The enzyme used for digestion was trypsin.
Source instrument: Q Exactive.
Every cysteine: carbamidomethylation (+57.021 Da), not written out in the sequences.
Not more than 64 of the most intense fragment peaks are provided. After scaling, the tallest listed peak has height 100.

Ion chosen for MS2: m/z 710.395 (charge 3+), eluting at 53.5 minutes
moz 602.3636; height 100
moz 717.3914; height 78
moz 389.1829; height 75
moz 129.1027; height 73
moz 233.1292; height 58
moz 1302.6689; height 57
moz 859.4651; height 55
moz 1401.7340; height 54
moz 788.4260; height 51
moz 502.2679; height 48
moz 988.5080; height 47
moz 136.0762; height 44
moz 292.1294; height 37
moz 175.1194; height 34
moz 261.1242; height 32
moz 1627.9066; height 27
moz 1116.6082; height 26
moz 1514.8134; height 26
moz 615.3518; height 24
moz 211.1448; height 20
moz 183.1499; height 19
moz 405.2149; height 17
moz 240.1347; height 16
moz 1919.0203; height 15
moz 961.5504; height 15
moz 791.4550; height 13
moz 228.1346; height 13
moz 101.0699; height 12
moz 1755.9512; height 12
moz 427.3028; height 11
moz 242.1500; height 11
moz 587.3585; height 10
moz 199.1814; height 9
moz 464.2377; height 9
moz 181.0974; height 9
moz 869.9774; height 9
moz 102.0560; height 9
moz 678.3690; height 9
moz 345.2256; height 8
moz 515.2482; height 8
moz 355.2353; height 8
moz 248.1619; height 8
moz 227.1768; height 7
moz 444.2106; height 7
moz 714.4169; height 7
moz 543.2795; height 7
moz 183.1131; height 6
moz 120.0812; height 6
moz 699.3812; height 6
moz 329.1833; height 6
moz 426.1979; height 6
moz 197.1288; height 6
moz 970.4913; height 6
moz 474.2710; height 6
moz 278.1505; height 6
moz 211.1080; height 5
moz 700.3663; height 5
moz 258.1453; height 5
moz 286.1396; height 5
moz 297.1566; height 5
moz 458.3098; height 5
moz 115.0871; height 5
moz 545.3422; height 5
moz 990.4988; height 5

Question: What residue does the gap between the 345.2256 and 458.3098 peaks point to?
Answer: They sit 113.0842 apart, and that matches leucine or isoleucine (L/I) (residue mass 113.0841).

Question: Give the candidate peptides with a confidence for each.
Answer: {"IPYQLIVGEKEAAN[+0.9840]GSLAVR": "99%"}

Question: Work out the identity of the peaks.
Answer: {"101.0699": "imm(Q)", "102.0560": "imm(E)", "136.0762": "imm(Y)", "175.1194": "y1", "183.1499": "a2", "199.1814": "internal-LI-CO", "211.1448": "b2", "227.1768": "internal-LI", "233.1292": "internal-PY-CO", "240.1347": "internal-EK-H2O", "242.1500": "internal-QL", "258.1453": "internal-EK", "261.1242": "internal-PY", "286.1396": "internal-VGE", "292.1294": "internal-YQ", "329.1833": "internal-KEA", "345.2256": "y3", "355.2353": "internal-QLI", "389.1829": "internal-PYQ", "405.2149": "internal-YQL", "444.2106": "internal-GEKE", "458.3098": "y4", "474.2710": "a4", "502.2679": "b4", "545.3422": "y5", "587.3585": "a5", "602.3636": "y6", "615.3518": "b5", "699.3812": "y7-H2O", "700.3663": "y7-NH3", "714.4169": "internal-PYQLIV", "717.3914": "y7", "788.4260": "y8", "859.4651": "y9", "869.9774": "y17-NH3^2+", "970.4913": "y10-H2O", "988.5080": "y10", "1116.6082": "y11", "1302.6689": "y13", "1401.7340": "y14", "1514.8134": "y15", "1627.9066": "y16", "1755.9512": "y17", "1919.0203": "y18"}

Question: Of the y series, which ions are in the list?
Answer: y1, y3, y4, y5, y6, y7, y8, y9, y10, y11, y13, y14, y15, y16, y17 and y18.

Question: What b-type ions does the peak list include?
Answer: b2, b4 and b5.